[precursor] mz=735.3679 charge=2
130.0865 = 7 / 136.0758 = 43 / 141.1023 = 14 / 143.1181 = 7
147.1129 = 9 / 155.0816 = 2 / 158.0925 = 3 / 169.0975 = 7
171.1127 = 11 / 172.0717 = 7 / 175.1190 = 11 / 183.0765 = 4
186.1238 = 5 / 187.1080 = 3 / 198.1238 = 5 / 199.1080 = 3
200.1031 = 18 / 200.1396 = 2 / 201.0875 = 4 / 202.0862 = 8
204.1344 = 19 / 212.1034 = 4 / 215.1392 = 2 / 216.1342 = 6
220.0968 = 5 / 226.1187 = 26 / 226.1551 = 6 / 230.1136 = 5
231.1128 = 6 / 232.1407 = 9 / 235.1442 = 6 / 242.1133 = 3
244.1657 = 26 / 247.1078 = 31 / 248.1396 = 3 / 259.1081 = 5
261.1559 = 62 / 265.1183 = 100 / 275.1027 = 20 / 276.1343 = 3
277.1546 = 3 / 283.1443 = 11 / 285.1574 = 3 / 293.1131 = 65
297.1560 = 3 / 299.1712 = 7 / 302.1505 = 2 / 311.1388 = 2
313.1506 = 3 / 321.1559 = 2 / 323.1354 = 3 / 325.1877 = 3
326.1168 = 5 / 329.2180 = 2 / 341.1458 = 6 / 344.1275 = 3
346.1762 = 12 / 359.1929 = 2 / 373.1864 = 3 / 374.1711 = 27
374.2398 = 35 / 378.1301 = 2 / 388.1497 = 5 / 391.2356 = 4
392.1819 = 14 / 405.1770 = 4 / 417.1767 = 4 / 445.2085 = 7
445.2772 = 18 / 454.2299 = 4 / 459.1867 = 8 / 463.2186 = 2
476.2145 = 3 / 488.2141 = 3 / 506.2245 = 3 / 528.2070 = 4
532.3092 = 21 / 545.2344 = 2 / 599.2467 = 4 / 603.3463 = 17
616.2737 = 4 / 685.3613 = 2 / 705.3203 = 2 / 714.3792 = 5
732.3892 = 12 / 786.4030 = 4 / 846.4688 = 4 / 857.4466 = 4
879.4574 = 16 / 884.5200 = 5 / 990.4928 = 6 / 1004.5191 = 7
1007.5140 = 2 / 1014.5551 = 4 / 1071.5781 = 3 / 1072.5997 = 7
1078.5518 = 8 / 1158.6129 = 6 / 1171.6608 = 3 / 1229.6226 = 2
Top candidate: no peptide assigned

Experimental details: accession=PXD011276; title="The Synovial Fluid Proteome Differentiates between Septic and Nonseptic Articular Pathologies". This sample is of Equus caballus origin. Sample conditions: material: synovial fluid; health: healthy; collection: post mortem, abattoir; extract: ProteoMiner low-abundance protein enrichment, on-bead tryptic digest. Proteolysis was carried out with trypsin. Instrument used: Q Exactive.